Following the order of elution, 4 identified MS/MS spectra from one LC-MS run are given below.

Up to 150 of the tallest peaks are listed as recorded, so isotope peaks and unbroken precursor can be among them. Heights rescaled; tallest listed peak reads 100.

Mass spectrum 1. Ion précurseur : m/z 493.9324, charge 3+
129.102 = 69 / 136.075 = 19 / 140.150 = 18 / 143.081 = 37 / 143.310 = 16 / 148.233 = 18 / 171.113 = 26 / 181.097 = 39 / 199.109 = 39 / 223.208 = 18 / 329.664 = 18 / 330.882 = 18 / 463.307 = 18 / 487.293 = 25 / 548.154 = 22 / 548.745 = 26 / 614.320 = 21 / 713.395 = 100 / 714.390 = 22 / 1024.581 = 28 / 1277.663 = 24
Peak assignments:
  713.395 y6
  129.102 y1-H2O
  143.081 b2
  1024.581 y9
  487.293 y4
Sequence: AADPTPTLPESRPK
Reliability: 90%
Error: +1.7 ppm | Backbone bonds with an ion: 4 of 13 | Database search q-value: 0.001 | Observed mass: 1478.775 Da | Specificity: one end was not made by the enzyme

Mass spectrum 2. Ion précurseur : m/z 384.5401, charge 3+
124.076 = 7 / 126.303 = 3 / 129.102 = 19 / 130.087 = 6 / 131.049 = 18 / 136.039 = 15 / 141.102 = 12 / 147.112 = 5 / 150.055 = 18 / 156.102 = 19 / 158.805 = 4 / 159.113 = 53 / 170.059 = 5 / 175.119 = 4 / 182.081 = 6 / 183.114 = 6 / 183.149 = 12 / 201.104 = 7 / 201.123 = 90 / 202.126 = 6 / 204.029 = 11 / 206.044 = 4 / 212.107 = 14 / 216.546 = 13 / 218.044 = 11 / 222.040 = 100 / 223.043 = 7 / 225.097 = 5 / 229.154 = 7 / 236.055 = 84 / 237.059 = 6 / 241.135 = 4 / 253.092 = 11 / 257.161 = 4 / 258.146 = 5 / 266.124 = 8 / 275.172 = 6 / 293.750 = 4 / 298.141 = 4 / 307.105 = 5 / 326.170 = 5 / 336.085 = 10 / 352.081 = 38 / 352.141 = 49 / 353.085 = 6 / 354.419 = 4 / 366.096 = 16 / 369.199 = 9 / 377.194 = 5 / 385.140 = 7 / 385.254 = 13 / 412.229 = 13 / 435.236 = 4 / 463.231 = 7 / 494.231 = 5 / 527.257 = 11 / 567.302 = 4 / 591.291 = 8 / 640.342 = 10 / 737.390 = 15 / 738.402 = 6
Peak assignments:
  201.123 a2
  129.102 y1-H2O
  737.390 y6
  412.229 y3
  527.257 y4
  640.342 y5
  369.199 y6²⁺
  591.291 PLDHQ internal
  463.231 PLDH internal
  275.172 y2
  202.126 a2 13C
  130.087 y1-NH3
  147.112 y1
  494.231 LDHQ internal
  326.170 PLD internal
  258.146 y2-NH3
  298.141 b3-H2O
  257.161 y2-H2O
Sequence: DISVPLDHQK
Reliability: 98%
Error: +0.2 ppm | Backbone bonds with an ion: 6 of 9 | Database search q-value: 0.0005 | Observed mass: 1150.598 Da | Specificity: one end was not made by the enzyme

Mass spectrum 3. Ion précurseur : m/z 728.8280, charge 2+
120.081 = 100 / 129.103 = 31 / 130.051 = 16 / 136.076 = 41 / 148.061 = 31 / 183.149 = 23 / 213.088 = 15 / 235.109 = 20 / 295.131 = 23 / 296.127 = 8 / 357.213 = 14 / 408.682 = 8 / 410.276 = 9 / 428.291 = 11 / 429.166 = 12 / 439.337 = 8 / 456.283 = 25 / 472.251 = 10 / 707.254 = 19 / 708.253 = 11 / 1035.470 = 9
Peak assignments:
  120.081 imm. F
  136.076 imm. Y
  148.061 y1
  456.283 b4
  295.131 y2
  707.254 PDTDYD internal
  130.051 y1-H2O
  213.088 PD internal
  357.213 b3
  708.253 PDTDYD internal 13C
Sequence: KVEVPDTDYDFE
Reliability: 90%
Error: +0.6 ppm | Backbone bonds with an ion: 4 of 11 | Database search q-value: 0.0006 | Observed mass: 1455.641 Da | Specificity: one end was not made by the enzyme

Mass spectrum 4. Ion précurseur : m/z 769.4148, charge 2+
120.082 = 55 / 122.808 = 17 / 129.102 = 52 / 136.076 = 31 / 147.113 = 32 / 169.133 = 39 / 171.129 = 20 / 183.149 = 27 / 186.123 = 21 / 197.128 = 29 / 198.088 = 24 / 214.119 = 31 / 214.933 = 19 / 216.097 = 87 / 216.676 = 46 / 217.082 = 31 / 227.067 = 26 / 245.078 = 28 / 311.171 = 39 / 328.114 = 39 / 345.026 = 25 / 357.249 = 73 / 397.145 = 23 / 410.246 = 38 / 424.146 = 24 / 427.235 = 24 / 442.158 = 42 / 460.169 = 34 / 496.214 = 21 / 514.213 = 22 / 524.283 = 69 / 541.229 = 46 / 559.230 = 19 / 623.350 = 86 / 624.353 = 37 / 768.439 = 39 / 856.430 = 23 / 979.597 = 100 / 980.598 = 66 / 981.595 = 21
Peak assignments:
  979.597 y9
  623.350 PVNVNV internal
  357.249 y3
  524.283 PVNVN internal
  980.598 y9 13C
  129.102 y1-H2O
  541.229 b5-H2O
  442.158 b4-H2O
  311.171 NVP internal
  328.114 b3-H2O
  624.353 PVNVNV internal 13C
  460.169 b4
  147.113 y1
  217.082 a2
  245.078 b2
  227.067 b2-H2O
  981.595 y9 13C2
  559.230 b5
Sequence: EDTNVPVNVNVPIK
Reliability: 90%
Error: +0.2 ppm | Backbone bonds with an ion: 5 of 13 | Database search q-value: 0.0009 | Observed mass: 1536.815 Da | Specificity: one end was not made by the enzyme

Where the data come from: Conditions of this sample: material: conidial surface peptides (trypsin shaving); medium: potato dextrose agar. Proteins were cut into peptides with trypsin. Acquired on Q Exactive HF.